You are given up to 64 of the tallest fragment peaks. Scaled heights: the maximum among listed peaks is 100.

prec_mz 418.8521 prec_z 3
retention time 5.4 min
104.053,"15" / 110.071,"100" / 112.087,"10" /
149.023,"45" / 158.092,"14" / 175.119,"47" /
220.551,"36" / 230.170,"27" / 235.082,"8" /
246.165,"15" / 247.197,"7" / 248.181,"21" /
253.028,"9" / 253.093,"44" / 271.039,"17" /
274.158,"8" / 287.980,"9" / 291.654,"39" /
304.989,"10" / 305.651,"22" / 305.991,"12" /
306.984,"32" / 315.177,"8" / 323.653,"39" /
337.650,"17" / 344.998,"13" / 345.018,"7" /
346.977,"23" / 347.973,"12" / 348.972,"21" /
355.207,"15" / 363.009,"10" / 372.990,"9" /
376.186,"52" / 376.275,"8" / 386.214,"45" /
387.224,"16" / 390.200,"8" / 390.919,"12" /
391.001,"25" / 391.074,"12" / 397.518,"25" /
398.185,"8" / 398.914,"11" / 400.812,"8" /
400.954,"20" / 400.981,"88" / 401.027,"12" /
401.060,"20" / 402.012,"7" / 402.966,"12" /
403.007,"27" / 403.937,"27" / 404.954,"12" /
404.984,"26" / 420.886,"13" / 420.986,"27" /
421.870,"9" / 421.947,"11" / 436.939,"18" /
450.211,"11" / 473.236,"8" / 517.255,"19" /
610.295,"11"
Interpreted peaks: 175.12 y1 +R | 450.21 y4 +AGM(+15.99) | 390.20 b1 +(+229.16)-C(+57.02) | 337.65 b3 2+ +M(+15.99)H | 158.09 y1-NH3 | 315.18 y3-CH4SO | 386.21 y4-CH4SO | 517.26 y5-CH4SO | 473.24 b2-CH4SO | 610.30 b3-CH4SO | 397.52 prec-CH4SO 3+ | 104.05 Imm-M | 110.07 Imm-H | 112.09 Imm-R-NH3 | 230.17 cleaved tag
Leading candidate: (+229.16)-C(+57.02)M(+15.99)HMAGM(+15.99)R, probability 55%; (+229.16)-C(+57.02)MHM(+15.99)AGM(+15.99)R, probability 20%; (+229.16)-C(+57.02)M(+15.99)HM(+15.99)AGMR, probability 15%

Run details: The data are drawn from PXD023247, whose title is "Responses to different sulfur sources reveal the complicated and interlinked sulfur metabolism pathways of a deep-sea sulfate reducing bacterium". organism=Oceanidesulfovibrio marinus. The sample: run type: fraction series; strain: CS1; material: cells. The peptides come from proteins digested with trypsin. MS2 spectra: HCD, acquired on Q Exactive Plus.